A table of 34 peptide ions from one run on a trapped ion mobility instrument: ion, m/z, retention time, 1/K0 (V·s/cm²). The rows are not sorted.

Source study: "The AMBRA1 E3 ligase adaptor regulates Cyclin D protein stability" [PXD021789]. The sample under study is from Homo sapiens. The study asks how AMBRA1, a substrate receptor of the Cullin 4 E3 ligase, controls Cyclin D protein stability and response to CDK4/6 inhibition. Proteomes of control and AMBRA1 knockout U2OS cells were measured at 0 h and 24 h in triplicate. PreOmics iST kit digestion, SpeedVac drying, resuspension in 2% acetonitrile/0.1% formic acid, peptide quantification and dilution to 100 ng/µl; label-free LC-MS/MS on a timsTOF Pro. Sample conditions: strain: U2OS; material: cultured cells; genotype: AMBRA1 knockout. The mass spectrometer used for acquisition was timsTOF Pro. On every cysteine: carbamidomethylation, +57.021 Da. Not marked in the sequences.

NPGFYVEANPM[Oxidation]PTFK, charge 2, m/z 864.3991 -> 1/K0 1.100, RT 20.6 min
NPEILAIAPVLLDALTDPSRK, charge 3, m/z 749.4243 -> 1/K0 1.038, RT 40.8 min
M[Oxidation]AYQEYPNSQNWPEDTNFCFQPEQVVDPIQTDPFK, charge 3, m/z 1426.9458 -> 1/K0 1.190, RT 32.9 min
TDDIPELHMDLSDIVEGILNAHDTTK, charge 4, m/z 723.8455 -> 1/K0 0.962, RT 39.1 min
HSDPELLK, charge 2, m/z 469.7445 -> 1/K0 0.881, RT 5.7 min
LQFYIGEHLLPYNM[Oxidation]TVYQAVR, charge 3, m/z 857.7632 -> 1/K0 1.008, RT 29.3 min
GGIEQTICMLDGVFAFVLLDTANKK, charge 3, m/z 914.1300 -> 1/K0 1.153, RT 46.9 min
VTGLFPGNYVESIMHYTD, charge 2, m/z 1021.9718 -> 1/K0 1.191, RT 33.6 min
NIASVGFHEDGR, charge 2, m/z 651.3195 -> 1/K0 0.972, RT 11.5 min
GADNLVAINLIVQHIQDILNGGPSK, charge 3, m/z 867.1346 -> 1/K0 0.995, RT 44.8 min
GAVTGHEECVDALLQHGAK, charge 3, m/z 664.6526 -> 1/K0 0.954, RT 16.1 min
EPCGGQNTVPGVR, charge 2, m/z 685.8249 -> 1/K0 0.963, RT 8.8 min
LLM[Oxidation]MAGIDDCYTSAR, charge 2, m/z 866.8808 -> 1/K0 1.090, RT 20.7 min
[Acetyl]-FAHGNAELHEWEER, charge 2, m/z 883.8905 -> 1/K0 1.096, RT 14.3 min
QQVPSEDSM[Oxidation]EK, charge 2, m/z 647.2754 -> 1/K0 0.926, RT 1.5 min
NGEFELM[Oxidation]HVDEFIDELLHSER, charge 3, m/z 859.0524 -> 1/K0 1.075, RT 37.9 min
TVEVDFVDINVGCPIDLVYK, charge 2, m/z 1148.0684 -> 1/K0 1.262, RT 34.5 min
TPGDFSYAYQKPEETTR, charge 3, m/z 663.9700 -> 1/K0 0.902, RT 14.2 min
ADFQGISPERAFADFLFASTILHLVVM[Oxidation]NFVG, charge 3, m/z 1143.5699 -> 1/K0 1.151, RT 47.2 min
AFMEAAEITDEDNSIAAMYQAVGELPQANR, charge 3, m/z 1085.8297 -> 1/K0 1.224, RT 34.0 min
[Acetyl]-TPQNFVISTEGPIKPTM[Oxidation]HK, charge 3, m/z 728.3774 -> 1/K0 0.899, RT 19.9 min
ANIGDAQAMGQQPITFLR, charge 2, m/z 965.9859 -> 1/K0 1.181, RT 24.2 min
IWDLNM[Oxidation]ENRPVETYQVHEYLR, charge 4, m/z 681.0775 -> 1/K0 0.940, RT 21.8 min
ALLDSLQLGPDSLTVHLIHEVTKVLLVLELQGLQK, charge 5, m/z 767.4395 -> 1/K0 1.000, RT 47.0 min
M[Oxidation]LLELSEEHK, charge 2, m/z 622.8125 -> 1/K0 0.947, RT 12.6 min
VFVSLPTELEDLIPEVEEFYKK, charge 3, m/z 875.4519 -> 1/K0 1.092, RT 42.0 min
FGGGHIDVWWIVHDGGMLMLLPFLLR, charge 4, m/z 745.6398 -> 1/K0 0.995, RT 46.9 min
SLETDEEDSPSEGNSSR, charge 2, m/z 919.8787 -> 1/K0 1.070, RT 6.9 min
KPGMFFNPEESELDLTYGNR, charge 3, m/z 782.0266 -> 1/K0 1.056, RT 24.7 min
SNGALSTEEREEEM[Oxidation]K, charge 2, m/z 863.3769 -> 1/K0 1.102, RT 5.5 min
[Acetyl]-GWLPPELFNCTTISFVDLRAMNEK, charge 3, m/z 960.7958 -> 1/K0 1.180, RT 28.7 min
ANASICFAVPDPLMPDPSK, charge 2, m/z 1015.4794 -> 1/K0 1.190, RT 29.0 min
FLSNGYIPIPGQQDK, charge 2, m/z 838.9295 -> 1/K0 1.076, RT 23.0 min
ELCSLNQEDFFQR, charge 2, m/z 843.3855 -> 1/K0 1.079, RT 21.6 min